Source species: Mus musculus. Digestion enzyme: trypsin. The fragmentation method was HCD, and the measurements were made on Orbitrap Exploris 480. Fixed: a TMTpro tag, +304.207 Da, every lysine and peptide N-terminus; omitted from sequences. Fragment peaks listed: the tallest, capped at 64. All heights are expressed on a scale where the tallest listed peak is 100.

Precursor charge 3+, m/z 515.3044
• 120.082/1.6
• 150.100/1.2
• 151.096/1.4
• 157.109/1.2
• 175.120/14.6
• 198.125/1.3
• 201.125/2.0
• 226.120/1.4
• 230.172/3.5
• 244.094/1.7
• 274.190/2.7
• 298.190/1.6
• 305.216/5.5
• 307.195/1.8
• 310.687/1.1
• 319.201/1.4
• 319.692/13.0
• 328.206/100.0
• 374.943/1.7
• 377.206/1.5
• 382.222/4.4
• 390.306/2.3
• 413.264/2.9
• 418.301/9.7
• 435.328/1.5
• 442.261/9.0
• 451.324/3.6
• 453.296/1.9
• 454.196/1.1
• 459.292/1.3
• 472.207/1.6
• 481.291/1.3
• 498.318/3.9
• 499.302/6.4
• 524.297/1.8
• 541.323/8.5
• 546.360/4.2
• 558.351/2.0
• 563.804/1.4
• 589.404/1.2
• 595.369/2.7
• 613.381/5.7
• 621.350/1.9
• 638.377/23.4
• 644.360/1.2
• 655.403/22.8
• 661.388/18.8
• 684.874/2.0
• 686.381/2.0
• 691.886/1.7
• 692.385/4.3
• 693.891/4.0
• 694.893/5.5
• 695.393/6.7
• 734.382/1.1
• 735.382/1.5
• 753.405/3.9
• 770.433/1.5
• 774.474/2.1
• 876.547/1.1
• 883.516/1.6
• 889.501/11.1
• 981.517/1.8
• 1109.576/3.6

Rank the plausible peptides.
LQDIDPQRVR (confidence 0.99)

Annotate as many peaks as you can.
* 328.206 = y5 2+
* 638.377 = y5-NH3
* 655.403 = y5
* 661.388 = b3
* 175.120 = y1
* 319.692 = y5-NH3 2+
* 889.501 = b5
* 418.301 = b1
* 442.261 = y7 2+
* 541.323 = y4-NH3
* 305.216 = tag ion
* 382.222 = int(PQR)
* 546.360 = b2
* 753.405 = y6-NH3
* 1109.576 = y9-NH3
* 413.264 = y3-NH3
* 274.190 = y2
* 390.306 = a1
* 774.474 = b4
* 558.351 = y4
* 981.517 = y8-NH3
* 244.094 = int(QD)
* 472.207 = int(QDID)
* 883.516 = y7
* 770.433 = y6
* 377.206 = y6-NH3 2+
* 563.804 = y9 2+
* 226.120 = int(PQ)
* 198.125 = int(PQ-CO)
* 481.291 = int(PQRV)
* 157.109 = y1-H2O
* 644.360 = b3-NH3

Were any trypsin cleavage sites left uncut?
It contains 1, located after R8.

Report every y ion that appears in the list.
y1, y2, y4, y5, y6, y7 and y9.